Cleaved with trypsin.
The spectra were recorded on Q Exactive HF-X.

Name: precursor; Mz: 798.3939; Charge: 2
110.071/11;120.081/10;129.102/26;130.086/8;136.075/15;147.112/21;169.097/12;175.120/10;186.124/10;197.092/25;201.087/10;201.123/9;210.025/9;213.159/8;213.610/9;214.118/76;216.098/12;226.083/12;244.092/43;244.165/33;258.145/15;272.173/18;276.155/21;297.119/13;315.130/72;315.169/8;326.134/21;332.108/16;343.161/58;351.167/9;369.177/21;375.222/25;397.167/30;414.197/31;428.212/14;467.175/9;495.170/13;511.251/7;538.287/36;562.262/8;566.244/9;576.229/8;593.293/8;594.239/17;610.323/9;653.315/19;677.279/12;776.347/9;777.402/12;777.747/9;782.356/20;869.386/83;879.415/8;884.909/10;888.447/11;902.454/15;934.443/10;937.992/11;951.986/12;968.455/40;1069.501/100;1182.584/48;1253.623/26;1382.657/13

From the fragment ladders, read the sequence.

A precursor at m/z 798.3939 with charge 2+ means a neutral mass of 1594.773 Da.

y ladder (C-terminus first), start = water + proton (19.018):
y1 147.112: +128.094 = K
y2 276.155: +129.043 = E
y3 375.222: +99.067 = V
y4 538.287: +163.065 = Y
y5 653.315: +115.028 = D
y6 782.356: +129.041 = E
y7 869.386: +87.030 = S
y8 968.455: +99.069 = V
y9 1069.501: +101.046 = T
y10 1182.584: +113.083 = L/I
y11 1253.623: +71.039 = A
y12 1382.657: +129.034 = E
What is left from the last y ion to MH+: 213.12 = perhaps G + R, or N + V (order unknown)

b series from the N-terminal end, starting value H+ (1.007):
b2 214.118: +213.111 = perhaps G + R, or N + V (order unknown)
b3 343.161: +129.043 = E
b4 414.197: +71.036 = A

The steps fix {213.111}EALTVSEDYVEK, where a mass stands for residues that they leave open. I and L are not distinguished.

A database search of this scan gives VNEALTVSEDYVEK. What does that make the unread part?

Gap 213.111 -> VN (213.111)
Whole peptide: calculated 1594.773 Da, measured 1594.773.

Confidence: very high, 99%
Peak labels: y1-H2O+ = 129.102, y1-NH3+ = 130.086, imm. Y = 136.075, y1+ = 147.112, a2+ = 186.124, b2-NH3+ = 197.092, internal EA = 201.087, internal TV = 201.123, b2+ = 214.118, internal NE-CO = 216.098, internal NE-H2O = 226.083, internal NE = 244.092, y2-H2O+ = 258.145, y2+ = 276.155, internal NEA-H2O = 297.119, internal NEA = 315.130, a3+ = 315.169, b3-NH3+ = 326.134, internal SED = 332.108, b3+ = 343.161, y3+ = 375.222, b4-NH3+ = 397.167, b4+ = 414.197, internal NEAL = 428.212, internal SEDY = 495.170, y4+ = 538.287, b6-H2O+ = 610.323, y5+ = 653.315, y6+ = 782.356, y7+ = 869.386, y8+ = 968.455, y9+ = 1069.501, y10+ = 1182.584, y11+ = 1253.623, y12+ = 1382.657